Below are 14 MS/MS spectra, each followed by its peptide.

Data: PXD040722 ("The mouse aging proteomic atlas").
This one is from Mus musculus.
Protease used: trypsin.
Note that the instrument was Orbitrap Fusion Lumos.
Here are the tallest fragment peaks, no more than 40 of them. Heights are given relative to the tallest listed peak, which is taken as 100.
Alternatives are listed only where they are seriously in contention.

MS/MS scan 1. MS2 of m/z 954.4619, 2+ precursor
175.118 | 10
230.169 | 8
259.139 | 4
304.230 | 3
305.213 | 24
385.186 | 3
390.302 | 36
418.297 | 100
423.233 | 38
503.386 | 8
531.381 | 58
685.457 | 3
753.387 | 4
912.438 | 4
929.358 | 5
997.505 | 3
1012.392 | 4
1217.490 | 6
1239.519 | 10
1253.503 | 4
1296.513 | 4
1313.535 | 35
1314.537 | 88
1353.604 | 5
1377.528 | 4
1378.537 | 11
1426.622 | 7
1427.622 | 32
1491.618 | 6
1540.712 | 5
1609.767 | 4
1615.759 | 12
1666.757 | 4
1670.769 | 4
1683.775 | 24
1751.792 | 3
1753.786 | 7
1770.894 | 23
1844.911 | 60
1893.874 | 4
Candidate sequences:
* [+304.2071]-IIPGFM[+15.9949]C[+45.9877]QGGDFTR | 0.90
Source protein: Peptidyl-prolyl cis-trans isomerase A (Ppia, P17742); Position in protein: 56-69
Peaks accounted for: y1 (175.118) | y2-NH3 (259.139) | tag ion (305.213) | a1 (390.302) | b1 (418.297) | y3 (423.233) | a2 (503.386) | b2 (531.381) | b4 (685.457) | y8 (929.358) | y9-CH4SO (1012.392) | y12-CH4SO (1313.535) | y12 (1377.528) | y13-CH4SO (1426.622)

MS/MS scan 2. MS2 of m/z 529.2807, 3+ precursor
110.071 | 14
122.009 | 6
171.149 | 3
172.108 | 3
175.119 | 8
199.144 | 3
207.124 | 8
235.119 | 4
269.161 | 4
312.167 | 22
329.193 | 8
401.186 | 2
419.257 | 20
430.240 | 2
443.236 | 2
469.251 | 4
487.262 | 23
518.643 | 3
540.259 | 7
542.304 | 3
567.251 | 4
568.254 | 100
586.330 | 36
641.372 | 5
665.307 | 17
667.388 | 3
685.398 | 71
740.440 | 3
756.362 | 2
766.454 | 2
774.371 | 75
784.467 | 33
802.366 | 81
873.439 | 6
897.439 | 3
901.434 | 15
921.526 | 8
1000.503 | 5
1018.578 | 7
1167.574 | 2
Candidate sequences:
* [+304.2071]-NC[+45.9877]PHVVVGTPGR | 0.90
Source protein: ATP-dependent RNA helicase DDX39A (Ddx39a, Q8VDW0); Position in protein: 163-174
Peaks accounted for: Imm-H (110.071) | int. VV-CO (171.149) | y1 (175.119) | int. VV (199.144) | int. PH-CO (207.124) | int. PH (235.119) | y3-NH3 (312.167) | y3 (329.193) | b1 (419.257) | y4 (430.240) | y5-H2O (469.251) | y5 (487.262) | a2 (540.259) | b2 (568.254) | y6 (586.330) | b3 (665.307) | y7-H2O (667.388) | y7 (685.398) | y8-H2O (766.454) | a4 (774.371) | y8 (784.467) | b4 (802.366) | a5 (873.439) | b5 (901.434) | y9 (921.526) | b6 (1000.503) | y10 (1018.578) | y11 (1167.574)

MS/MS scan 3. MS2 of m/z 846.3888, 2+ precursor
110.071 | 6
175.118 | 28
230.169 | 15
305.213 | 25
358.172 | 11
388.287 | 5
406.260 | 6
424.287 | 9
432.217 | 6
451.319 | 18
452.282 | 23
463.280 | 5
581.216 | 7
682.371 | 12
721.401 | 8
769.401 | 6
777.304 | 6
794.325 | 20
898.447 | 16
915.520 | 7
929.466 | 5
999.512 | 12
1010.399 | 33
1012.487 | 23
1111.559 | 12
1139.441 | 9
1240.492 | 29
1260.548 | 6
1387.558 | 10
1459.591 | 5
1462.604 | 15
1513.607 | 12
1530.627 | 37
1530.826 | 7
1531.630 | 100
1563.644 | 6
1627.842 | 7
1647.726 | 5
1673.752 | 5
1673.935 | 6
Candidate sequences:
* [+304.2071]-FTESENVC[+45.9877]QER | 0.90
Source protein: Afamin (Afm, O89020); Position in protein: 333-343
Peaks accounted for: y1 (175.118) | tag ion (305.213) | a1 (424.287) | y3 (432.217) | b1 (452.282) | y4 (581.216) | b3 (682.371) | b4 (769.401) | y6-NH3 (777.304) | y6 (794.325) | b5 (898.447) | y8 (1010.399) | b6 (1012.487) | b7 (1111.559) | y9 (1139.441) | y10 (1240.492) | b8 (1260.548)

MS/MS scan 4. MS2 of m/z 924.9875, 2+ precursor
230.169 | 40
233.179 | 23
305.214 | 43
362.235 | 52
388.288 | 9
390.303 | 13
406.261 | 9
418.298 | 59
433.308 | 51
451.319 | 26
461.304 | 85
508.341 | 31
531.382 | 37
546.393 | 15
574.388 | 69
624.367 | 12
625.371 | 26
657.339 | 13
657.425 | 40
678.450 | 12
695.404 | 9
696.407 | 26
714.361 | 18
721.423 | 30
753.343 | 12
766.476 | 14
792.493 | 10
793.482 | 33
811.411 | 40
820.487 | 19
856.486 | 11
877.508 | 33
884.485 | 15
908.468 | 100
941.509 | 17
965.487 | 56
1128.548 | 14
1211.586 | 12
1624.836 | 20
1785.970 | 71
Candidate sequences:
* [+304.2071]-GVLM[+15.9949]YGPPGC[+45.9877]GK[+304.2071] | 0.90
Source protein: 26S proteasome regulatory subunit 6B (Psmc4, P54775); Position in protein: 201-212
Peaks accounted for: tag ion (305.214) | b1 (362.235) | a2 (433.308) | y1 (451.319) | b2 (461.304) | y2 (508.341) | a3 (546.393) | b3 (574.388) | y3 (657.339) | b4-CH4SO (657.425) | y4 (714.361) | b4 (721.423) | y5 (811.411) | b5-CH4SO (820.487) | a5 (856.486) | b6-CH4SO (877.508) | b5 (884.485) | y6 (908.468) | b6 (941.509) | y7 (965.487) | y8 (1128.548) | y9-CH4SO (1211.586)

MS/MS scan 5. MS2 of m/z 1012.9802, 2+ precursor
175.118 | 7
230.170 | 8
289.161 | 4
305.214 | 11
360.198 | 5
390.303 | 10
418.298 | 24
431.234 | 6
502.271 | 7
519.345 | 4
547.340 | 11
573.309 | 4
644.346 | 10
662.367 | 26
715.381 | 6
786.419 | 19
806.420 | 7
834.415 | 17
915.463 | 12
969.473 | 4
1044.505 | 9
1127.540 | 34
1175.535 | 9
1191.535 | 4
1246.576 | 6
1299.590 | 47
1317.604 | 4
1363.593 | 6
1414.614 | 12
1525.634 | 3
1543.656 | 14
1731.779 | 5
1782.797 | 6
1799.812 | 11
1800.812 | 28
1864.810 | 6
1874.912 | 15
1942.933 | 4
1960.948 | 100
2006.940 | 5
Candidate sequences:
* [TMTpro]-LEDGDM[Oxidation]EEAAAAAAAGGR | 0.99
Matched intensity: 63%; Cleavages seen: 15 of 17; Source protein: FH1/FH2 domain-containing protein 1 (Fhod1, Q6P9Q4); Position in protein: 336-353
Peaks accounted for: y1 (175.118) | y3 (289.161) | tag ion (305.214) | y4 (360.198) | a1 (390.303) | b1 (418.298) | y5 (431.234) | y6 (502.271) | a2 (519.345) | b2 (547.340) | y7 (573.309) | y8 (644.346) | b3 (662.367) | y9 (715.381) | y10 (786.419) | a5 (806.420) | b5 (834.415) | y11 (915.463) | y12 (1044.505) | y13-CH4SO (1127.540) | b8-CH4SO (1175.535) | y13 (1191.535) | b9-CH4SO (1246.576) | y15-CH4SO (1299.590) | b10-CH4SO (1317.604) | y15 (1363.593) | y16-CH4SO (1414.614) | y17-CH4SO (1543.656)

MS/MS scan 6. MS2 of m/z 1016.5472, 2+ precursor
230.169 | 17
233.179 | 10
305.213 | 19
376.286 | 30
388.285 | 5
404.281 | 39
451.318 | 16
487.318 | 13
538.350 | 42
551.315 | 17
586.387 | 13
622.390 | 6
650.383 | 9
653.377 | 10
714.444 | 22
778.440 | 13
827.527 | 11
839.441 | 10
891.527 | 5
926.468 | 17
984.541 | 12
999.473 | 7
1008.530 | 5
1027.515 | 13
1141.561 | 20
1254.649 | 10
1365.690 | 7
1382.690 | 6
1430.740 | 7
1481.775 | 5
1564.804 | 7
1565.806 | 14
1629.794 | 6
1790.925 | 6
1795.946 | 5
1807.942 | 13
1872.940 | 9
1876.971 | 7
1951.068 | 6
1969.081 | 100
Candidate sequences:
* [TMTpro]-VM[Oxidation]VQINTSGEDSK[TMTpro] | 0.99
Matched intensity: 64%; Cleavages seen: 11 of 12; Source protein: Pyridoxal phosphate homeostasis protein (Plpbp, Q9Z2Y8); Position in protein: 141-153
Peaks accounted for: tag ion (305.213) | a1 (376.286) | b1 (404.281) | y1 (451.318) | b2-CH4SO (487.318) | y2 (538.350) | b2 (551.315) | b3-CH4SO (586.387) | a3 (622.390) | b3 (650.383) | y3 (653.377) | b4-CH4SO (714.444) | b4 (778.440) | b5-CH4SO (827.527) | y5 (839.441) | b5 (891.527) | y6 (926.468) | prec-CH4SO++ (984.541) | y7 (1027.515) | y8 (1141.561) | y9 (1254.649) | y10-NH3 (1365.690) | y10 (1382.690) | b11-CH4SO (1430.740) | y11 (1481.775) | y12-CH4SO (1564.804)

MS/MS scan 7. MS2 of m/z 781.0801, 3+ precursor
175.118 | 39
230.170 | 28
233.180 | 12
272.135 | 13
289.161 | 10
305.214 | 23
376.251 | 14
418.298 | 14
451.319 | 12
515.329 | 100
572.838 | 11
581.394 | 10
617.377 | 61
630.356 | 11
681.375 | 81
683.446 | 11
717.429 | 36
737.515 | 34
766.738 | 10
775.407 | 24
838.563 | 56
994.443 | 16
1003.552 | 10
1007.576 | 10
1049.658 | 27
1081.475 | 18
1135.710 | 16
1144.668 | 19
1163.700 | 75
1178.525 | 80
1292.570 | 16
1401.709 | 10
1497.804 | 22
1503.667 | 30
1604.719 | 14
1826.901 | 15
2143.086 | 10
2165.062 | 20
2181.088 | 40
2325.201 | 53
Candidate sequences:
* [+304.2071]-K[+304.2071]TPNNPSC[+45.9877]NTDLINR | 0.90
Source protein: Voltage-dependent calcium channel subunit alpha-2/delta-1 (Cacna2d1, O08532); Position in protein: 690-704
Peaks accounted for: y1 (175.118) | y2-NH3 (272.135) | y2 (289.161) | tag ion (305.214) | y4 (515.329) | y5 (630.356) | b1 (737.515) | prec-NH3+++ (775.407) | b2 (838.563) | y8 (994.443) | b4 (1049.658) | y9 (1081.475) | a5 (1135.710) | b5 (1163.700) | y10 (1178.525) | y11 (1292.570) | y13 (1503.667) | y14 (1604.719) | b11 (1826.901)

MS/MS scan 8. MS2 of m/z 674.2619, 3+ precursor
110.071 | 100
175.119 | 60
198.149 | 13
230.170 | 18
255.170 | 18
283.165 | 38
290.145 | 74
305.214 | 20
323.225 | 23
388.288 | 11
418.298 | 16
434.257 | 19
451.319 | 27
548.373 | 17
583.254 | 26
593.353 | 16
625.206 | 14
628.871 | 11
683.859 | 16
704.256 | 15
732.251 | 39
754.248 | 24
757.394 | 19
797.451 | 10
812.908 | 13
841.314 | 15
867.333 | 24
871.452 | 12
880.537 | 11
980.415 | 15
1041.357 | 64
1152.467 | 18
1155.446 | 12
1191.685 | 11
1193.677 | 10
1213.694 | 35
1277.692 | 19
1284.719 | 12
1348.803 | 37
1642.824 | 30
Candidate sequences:
* [+304.2071]-EC[+45.9877]C[+45.9877]HGDLLEC[+45.9877]ADDR | 0.90
Peaks accounted for: Imm-H (110.071) | y1 (175.119) | y2 (290.145) | tag ion (305.214) | b1 (434.257) | b2 (583.254) | y5 (625.206) | a3 (704.256) | b3 (732.251) | y6 (754.248) | y7 (867.333) | y8 (980.415) | b6 (1041.357) | y10 (1152.467)

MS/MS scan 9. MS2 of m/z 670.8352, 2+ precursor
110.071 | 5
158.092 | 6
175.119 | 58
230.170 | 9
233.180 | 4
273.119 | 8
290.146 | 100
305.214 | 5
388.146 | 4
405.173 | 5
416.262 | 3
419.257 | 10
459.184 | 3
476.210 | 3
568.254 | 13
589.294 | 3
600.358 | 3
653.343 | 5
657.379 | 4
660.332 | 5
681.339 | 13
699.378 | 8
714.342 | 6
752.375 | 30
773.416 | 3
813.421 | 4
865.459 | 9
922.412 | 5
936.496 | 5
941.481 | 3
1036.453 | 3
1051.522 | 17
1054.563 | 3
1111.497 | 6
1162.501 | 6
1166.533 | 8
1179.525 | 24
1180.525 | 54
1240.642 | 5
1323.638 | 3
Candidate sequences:
* [+304.2071]-NC[+45.9877]LALADDR | 0.90
Source protein: Core histone macro-H2A.1 (Macroh2a1, Q9QZQ8); Position in protein: 293-301
Peaks accounted for: y1-NH3 (158.092) | y1 (175.119) | y2-NH3 (273.119) | y2 (290.146) | tag ion (305.214) | y3-NH3 (388.146) | y3 (405.173) | b1 (419.257) | y4-NH3 (459.184) | y4 (476.210) | b2 (568.254) | y5 (589.294) | a3 (653.343) | y6 (660.332) | b3 (681.339) | b4 (752.375) | y7 (773.416) | b5 (865.459) | y8 (922.412) | b6 (936.496) | b7 (1051.522)

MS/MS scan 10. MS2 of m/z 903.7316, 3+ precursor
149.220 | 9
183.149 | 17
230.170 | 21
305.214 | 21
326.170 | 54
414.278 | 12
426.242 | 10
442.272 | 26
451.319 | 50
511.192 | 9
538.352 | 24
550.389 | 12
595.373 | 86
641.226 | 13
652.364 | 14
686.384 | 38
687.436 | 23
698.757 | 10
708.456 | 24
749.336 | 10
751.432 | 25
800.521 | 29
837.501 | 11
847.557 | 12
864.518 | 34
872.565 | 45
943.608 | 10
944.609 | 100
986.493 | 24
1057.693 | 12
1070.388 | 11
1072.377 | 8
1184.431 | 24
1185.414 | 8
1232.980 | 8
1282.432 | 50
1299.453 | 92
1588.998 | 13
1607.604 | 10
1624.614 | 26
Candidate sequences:
* [+304.2071]-HTGC[+45.9877]C[+45.9877]GDNDPIDVC[+45.9877]EIGSK[+304.2071] | 0.90
Source protein: Inorganic pyrophosphatase (Ppa1, Q9D819); Position in protein: 110-128
Peaks accounted for: tag ion (305.214) | int. DPI (326.170) | a1 (414.278) | b1 (442.272) | y1 (451.319) | y2 (538.352) | y3 (595.373) | b9-H2O++ (641.226) | b10++ (698.757) | y4 (708.456) | b4 (749.336) | y5 (837.501) | y6 (986.493) | b7 (1070.388) | b8 (1184.431) | b9-NH3 (1282.432) | b9 (1299.453) | b12 (1624.614)

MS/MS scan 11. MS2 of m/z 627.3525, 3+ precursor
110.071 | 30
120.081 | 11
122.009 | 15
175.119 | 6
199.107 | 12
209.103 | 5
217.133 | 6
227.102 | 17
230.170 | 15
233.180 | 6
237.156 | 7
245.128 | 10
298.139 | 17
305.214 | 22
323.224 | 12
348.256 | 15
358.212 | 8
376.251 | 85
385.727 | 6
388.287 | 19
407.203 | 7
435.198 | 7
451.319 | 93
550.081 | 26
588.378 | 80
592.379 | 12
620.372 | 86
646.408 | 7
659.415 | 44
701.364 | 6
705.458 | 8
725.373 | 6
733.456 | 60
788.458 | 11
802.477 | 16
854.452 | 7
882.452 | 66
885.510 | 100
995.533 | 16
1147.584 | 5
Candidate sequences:
* [+304.2071]-APFLC[+45.9877]LPEAHK[+304.2071] | 0.90
Source protein: Endoglin (Eng, Q63961); Position in protein: 180-190
Peaks accounted for: Imm-H (110.071) | Imm-F (120.081) | int. PE-CO (199.107) | int. AH (209.103) | int. PF-CO (217.133) | int. PE (227.102) | int. PF (245.128) | int. PEA (298.139) | tag ion (305.214) | a1 (348.256) | int. PFL (358.212) | b1 (376.251) | y4-H2O++ (385.727) | int. PEAH (435.198) | y1 (451.319) | y2 (588.378) | a3 (592.379) | b3 (620.372) | y3 (659.415) | a4 (705.458) | b4 (733.456) | y4 (788.458) | a5 (854.452) | b5 (882.452) | y5 (885.510) | b6 (995.533) | y7 (1147.584)

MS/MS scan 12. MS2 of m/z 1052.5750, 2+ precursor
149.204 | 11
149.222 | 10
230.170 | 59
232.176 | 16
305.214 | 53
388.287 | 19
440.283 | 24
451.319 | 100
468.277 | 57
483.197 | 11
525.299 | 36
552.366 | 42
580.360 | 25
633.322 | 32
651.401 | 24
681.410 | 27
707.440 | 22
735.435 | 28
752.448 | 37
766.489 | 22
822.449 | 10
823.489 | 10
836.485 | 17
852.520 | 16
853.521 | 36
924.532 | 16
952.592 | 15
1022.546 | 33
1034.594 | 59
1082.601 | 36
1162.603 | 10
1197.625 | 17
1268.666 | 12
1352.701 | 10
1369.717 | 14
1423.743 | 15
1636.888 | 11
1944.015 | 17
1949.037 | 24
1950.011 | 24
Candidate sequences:
* [TMTpro]-YGPLTADGTTAAETK[TMTpro] | 0.99
Matched intensity: 58%; Cleavages seen: 12 of 14
Peaks accounted for: tag ion (305.214) | a1 (440.283) | y1 (451.319) | b1 (468.277) | b2 (525.299) | y2 (552.366) | y3 (681.410) | a4 (707.440) | b4 (735.435) | y4 (752.448) | y5 (823.489) | b5 (836.485) | y6 (924.532) | b7 (1022.546) | y8 (1082.601) | b9-H2O (1162.603) | y9 (1197.625) | y10 (1268.666) | b11 (1352.701) | y11 (1369.717) | b12 (1423.743)

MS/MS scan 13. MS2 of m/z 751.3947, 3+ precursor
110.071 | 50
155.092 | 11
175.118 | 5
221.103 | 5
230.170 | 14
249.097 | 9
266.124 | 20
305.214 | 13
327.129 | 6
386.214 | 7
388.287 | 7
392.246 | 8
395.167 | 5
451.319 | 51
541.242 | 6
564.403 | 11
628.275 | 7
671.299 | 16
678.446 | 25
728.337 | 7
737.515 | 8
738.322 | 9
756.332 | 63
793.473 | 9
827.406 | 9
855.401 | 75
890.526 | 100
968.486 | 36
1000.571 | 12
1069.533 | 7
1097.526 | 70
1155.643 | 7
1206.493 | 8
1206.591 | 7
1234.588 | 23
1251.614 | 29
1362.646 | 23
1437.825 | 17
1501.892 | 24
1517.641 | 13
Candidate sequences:
* [+304.2071]-SC[+45.9877]SQVLEHQPDNIK[+304.2071] | 0.90
Source protein: Peptidyl-prolyl cis-trans isomerase FKBP8 (Fkbp8, O35465); Position in protein: 284-297
Peaks accounted for: Imm-H (110.071) | int. HQ (266.124) | tag ion (305.214) | int. PDN (327.129) | b1 (392.246) | int. EHQ (395.167) | y1 (451.319) | b2 (541.242) | y2 (564.403) | b3 (628.275) | y3 (678.446) | a4 (728.337) | b4-H2O (738.322) | b4 (756.332) | y4 (793.473) | a5 (827.406) | b5 (855.401) | y5 (890.526) | b6 (968.486) | y6-H2O (1000.571) | a7 (1069.533) | b7 (1097.526) | y7 (1155.643) | a8 (1206.591) | b8 (1234.588) | b9 (1362.646)

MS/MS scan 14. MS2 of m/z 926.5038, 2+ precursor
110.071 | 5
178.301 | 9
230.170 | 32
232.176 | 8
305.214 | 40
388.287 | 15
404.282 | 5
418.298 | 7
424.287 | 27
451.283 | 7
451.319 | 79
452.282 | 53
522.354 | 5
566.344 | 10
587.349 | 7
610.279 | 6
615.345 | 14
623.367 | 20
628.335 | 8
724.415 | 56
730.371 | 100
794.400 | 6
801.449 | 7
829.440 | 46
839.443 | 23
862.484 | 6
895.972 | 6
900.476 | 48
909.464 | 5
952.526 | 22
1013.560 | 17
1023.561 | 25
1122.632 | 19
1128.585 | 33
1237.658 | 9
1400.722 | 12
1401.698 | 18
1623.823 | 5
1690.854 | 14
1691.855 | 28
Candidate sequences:
* [TMTpro]-FYDVALDTGDK[TMTpro] | 0.99
Matched intensity: 77%; Cleavages seen: 10 of 10; Source protein: Cysteine sulfinic acid decarboxylase (Csad, Q9DBE0); Position in protein: 342-352
Peaks accounted for: tag ion (305.214) | a1 (424.287) | y1 (451.319) | b1 (452.282) | y2 (566.344) | a2 (587.349) | b2 (615.345) | y3 (623.367) | y4 (724.415) | b3 (730.371) | a4 (801.449) | b4 (829.440) | y5 (839.443) | b5 (900.476) | y6 (952.526) | b6 (1013.560) | y7 (1023.561) | y8 (1122.632) | b7 (1128.585) | y9 (1237.658) | y10 (1400.722)